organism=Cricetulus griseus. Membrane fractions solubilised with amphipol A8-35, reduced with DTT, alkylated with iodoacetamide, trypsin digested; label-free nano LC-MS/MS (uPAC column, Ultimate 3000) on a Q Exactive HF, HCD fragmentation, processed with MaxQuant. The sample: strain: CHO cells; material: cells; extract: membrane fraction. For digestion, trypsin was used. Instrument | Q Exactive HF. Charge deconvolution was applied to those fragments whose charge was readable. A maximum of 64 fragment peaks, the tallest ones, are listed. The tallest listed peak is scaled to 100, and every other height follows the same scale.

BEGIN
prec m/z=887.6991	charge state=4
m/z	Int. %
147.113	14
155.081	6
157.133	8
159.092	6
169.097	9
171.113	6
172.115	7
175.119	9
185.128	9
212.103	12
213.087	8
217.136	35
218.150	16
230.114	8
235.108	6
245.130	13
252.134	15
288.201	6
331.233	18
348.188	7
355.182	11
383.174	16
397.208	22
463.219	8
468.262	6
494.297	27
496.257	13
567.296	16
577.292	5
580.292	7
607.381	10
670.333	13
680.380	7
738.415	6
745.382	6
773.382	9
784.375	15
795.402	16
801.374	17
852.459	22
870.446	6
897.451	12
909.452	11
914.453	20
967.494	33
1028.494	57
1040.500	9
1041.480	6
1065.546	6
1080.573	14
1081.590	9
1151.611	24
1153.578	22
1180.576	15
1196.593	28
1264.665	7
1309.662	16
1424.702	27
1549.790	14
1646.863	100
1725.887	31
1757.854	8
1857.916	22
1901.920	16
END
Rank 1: MLGFTNHINPALDFTQTPPGMLALDNMLYLAK
Certainty: secure
Calculated monoisotopic mass: 3546.7713 Da | Error: -1.1 ppm | Bond coverage: 19 of 31 | Protein: Engulfment and cell motility 2 (Elmo2, A0A8C2LIT4) | Location: 363-394 | Taxon: Cricetulus griseus | Neutral mass: 3546.767 Da
Interpreted peaks: 147.113: y1, 155.081: PG internal, 157.133: AL-CO internal, 169.097: PA internal, 171.113: LG internal, 185.128: AL internal, 212.103: NP internal, 217.136: a2, 218.150: y2, 230.114: TQ internal, 245.130: b2, 252.134: PPG internal, 331.233: y3, 348.188: YLA internal, 383.174: PPGM internal, 397.208: PALD internal, 494.297: y4, 496.257: PPGML internal, 567.296: y10-H2O++, 607.381: y5, 738.415: y6, 801.374: b7, 852.459: y7, 914.453: b8, 967.494: y8, 1028.494: b9, 1080.573: y9, 1151.611: y10, 1196.593: b11, 1309.662: b12, 1424.702: b13, 1549.790: y14, 1646.863: y15, 1901.920: b17